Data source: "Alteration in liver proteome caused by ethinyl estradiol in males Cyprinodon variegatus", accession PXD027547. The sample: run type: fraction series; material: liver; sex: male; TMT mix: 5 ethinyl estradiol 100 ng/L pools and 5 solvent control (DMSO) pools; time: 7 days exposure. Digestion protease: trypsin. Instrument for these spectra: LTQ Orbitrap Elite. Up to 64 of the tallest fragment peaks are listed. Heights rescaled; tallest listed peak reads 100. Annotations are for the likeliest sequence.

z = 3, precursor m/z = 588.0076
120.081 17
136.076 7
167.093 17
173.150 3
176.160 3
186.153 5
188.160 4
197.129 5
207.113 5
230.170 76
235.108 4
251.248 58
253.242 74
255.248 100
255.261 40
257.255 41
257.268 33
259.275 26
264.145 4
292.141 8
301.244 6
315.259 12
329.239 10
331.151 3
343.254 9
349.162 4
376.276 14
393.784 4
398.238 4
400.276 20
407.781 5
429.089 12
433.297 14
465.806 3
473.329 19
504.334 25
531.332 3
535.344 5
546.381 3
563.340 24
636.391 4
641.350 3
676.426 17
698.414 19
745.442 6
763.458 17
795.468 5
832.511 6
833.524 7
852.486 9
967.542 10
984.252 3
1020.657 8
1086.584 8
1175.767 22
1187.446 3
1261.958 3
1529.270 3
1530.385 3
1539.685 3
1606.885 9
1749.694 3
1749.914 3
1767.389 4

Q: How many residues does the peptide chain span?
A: The peptide has 12 residues.

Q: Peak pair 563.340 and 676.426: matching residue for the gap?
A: Gap: 113.086 | Match: leucine or isoleucine (L/I) | Residue mass: 113.084

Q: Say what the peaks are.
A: imm F = 120.08, imm Y = 136.08, intact tag = 230.17, a1 = 301.24, b1 = 329.24, GPH(cam) internal = 349.16, y1 = 376.28, y5++ = 398.24, b2 = 400.28, y2 = 433.30, y3 = 504.33, a3 = 535.34, b3 = 563.34, b4 = 676.43, y4 = 698.41, b5-H2O = 745.44, b5 = 763.46, y5 = 795.47, y6 = 852.49, b7 = 967.54, y8 = 1086.58

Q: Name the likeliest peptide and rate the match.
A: (tmt)-VAYISFGPH(cam)AGK(tmt) [probable]